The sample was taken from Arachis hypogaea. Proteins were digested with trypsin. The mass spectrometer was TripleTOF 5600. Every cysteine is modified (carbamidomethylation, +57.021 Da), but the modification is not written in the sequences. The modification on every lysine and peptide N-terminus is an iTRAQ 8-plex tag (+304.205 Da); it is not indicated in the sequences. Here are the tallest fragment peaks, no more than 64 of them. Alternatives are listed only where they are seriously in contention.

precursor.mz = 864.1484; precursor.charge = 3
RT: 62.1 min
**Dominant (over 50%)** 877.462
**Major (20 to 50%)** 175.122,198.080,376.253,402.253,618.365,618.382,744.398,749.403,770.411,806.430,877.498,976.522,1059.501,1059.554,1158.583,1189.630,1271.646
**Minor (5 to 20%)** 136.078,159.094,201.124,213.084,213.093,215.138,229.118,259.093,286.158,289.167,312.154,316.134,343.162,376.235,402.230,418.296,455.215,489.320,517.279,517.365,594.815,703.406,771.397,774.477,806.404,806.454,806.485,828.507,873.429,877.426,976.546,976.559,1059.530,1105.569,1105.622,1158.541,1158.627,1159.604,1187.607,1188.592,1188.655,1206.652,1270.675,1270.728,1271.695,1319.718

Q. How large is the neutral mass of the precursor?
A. From (m/z − 1.00728) × 3 we get 2589.423 Da.

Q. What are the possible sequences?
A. ALEMGAVETLIVWENLDINR [near certain]

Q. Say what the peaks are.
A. 175.122 = y1 | 289.167 = y2 | 402.253 = y3 | 517.279 = y4 | 744.398 = y6 | 873.429 = y7 | 1059.530 = y8 | 1158.583 = y9 | 1271.695 = y10 | 376.253 = b1 | 618.382 = b3 | 749.403 = b4 | 806.430 = b5 | 877.462 = b6 | 976.546 = b7 | 1105.569 = b8 | 1206.652 = b9 | 1319.718 = b10 | 343.162 = internal-NLD | 159.094 = immonium W

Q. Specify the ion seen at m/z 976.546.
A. m/z 976.546: b7, the first 7 residues (ALEMGAV), charge 1+.